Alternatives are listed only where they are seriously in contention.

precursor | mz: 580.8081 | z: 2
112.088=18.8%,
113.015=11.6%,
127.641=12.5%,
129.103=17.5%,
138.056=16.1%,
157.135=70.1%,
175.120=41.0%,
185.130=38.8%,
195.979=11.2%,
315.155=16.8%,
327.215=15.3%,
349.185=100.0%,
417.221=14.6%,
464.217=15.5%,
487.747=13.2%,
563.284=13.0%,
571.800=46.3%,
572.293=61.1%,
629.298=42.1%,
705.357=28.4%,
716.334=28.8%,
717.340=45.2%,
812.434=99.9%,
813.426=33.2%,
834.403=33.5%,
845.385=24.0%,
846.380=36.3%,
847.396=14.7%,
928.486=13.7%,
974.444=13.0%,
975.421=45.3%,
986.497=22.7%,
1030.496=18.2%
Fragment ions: 175.120 (y1 +R) | 349.185 (y3 +SS) | 464.217 (y4 +D) | 705.357 (y7 +GAI) | 834.403 (y8 +E) | 327.215 (b3 +LGR) | 812.434 (b8) | 986.497 (b10 +SS) | 1030.496 (y10-NH3) | 571.800 (prec-H2O++) | 572.293 (prec-NH3++) | 157.135 (internal AI-CO) | 185.130 (internal AI) | 112.088 (R-NH3 immonium)
Peptide candidates: {"LGREGAIDSSR": 0.99}
Mods: none
Error: +6.1 ppm
Intensity explained: 59%
Bond coverage: 5 of 10
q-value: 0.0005
Protein: Uncharacterized protein (C3Y92_01315, A0A4P6HLI5)
Residues: 273-283

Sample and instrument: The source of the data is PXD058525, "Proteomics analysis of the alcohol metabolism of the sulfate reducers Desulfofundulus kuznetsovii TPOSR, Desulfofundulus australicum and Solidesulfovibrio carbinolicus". Experimental condition: material: cells; genotype: wild type; treatment: electron donor: methanol; dose: 20 mM; medium: sulfate basal medium with cobalt and vitamin B12; time: mid-exponential phase. Digested with trypsin. Acquisition details: instrument Orbitrap Exploris 480, fragmentation HCD.